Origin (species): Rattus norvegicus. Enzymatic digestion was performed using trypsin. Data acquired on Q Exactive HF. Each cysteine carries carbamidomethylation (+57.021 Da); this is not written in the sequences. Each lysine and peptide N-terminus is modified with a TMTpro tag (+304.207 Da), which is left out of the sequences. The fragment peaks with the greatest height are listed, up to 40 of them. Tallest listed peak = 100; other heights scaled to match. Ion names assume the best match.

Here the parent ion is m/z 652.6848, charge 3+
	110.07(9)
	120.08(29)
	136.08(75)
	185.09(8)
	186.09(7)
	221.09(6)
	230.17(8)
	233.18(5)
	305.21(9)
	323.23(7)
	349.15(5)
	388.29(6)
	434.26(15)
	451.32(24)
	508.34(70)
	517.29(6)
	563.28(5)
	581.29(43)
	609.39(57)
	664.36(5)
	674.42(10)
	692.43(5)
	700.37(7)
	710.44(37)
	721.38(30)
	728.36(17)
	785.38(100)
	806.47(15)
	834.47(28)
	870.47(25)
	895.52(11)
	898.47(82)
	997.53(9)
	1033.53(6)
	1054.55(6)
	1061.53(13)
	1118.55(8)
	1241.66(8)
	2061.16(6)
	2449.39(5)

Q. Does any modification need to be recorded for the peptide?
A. Yes, the following: oxidation on M2.

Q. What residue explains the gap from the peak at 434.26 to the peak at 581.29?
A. The distance between the peaks is 147.03, which fits the residue mass of methionine (M) with oxidation, 147.04.

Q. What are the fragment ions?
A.
y1 +K 451.32
y2 +G 508.34
y3 +T 609.39
y4 +T 710.44
y6 +GQ 895.52
b1 +E 434.26
b2 +M(ox) 581.29
b3 +F 728.36
b4 +G 785.38
b5 +L 898.47
b6 +Y 1061.53
b7 +G 1118.55
y4-H2O 692.43
b2-CH4SO 517.29
b2-H2O 563.28
b3-CH4SO 664.36
b4-CH4SO 721.38
b5-CH4SO 834.47
b6-CH4SO 997.53
b7-CH4SO 1054.55
a3 700.37
a5 870.47
a6 1033.53
GQ internal 186.09
YG internal 221.09
YGQ internal 349.15
imm(F) 120.08
imm(Y) 136.08
tag ion 305.21

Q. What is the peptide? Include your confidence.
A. {"EM(ox)FGLYGQTTGK": "99%"}

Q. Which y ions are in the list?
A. y1, y2, y3, y4 and y6.

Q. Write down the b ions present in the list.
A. b1, b2, b3, b4, b5, b6 and b7.

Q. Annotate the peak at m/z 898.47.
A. The signal at m/z 898.47 corresponds to b5, namely the first 5 residues (EMFGL), charge 1+.

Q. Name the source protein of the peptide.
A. Small COPII coat GTPase SAR1B (Sar1b, Q5HZY2), residues 149 to 160.